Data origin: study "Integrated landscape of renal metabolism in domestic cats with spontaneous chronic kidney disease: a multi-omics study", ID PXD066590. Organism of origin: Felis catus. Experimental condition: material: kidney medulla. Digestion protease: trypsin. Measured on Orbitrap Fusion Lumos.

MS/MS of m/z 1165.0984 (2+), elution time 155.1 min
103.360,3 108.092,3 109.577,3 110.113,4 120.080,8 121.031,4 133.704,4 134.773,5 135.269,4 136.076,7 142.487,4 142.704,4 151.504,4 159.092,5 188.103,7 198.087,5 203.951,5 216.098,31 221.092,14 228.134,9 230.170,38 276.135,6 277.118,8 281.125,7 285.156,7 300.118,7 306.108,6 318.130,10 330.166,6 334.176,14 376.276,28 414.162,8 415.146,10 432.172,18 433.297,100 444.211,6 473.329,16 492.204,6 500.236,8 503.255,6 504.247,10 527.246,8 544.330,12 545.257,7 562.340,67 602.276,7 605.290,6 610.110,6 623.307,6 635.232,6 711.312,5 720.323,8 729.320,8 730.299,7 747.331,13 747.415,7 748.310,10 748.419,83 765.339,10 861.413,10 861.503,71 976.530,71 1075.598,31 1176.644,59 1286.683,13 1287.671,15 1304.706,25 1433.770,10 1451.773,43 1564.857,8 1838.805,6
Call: YGINTTDIFQTVDLWEGK(+229.16) 0.99
PTMs: a TMT 6/10/11-plex tag on K18
Formula: C104[13C]4H162N23[15N]O33
Cleavages seen: 13 of 17
Protein's organism: Felis catus
Precursor neutral mass: 2328.182 Da
Residues the ladder does not order: Y1-G2, N4-D7
Fragment ions: {"120.080": "imm(F)", "136.076": "imm(Y)", "159.092": "imm(W)", "188.103": "int NT-CO", "198.087": "int NT-H2O", "216.098": "int NT", "221.092": "b2", "228.134": "int IN", "230.170": "tag ion", "276.135": "int FQ", "285.156": "int GIN", "300.118": "int TTD-H2O", "318.130": "int TTD", "330.166": "int TDI", "334.176": "b3", "376.276": "y1", "432.172": "int NTTD", "433.297": "y2", "444.211": "int QTVD", "504.247": "int DIFQ", "544.330": "y3-H2O", "562.340": "y3", "747.331": "b7-H2O", "748.310": "b7-NH3", "748.419": "y4", "765.339": "b7", "861.503": "y5", "976.530": "y6", "1075.598": "y7", "1176.644": "y8", "1286.683": "y9-H2O", "1287.671": "y9-NH3", "1304.706": "y9", "1433.770": "y10-H2O", "1451.773": "y10", "1564.857": "y11"}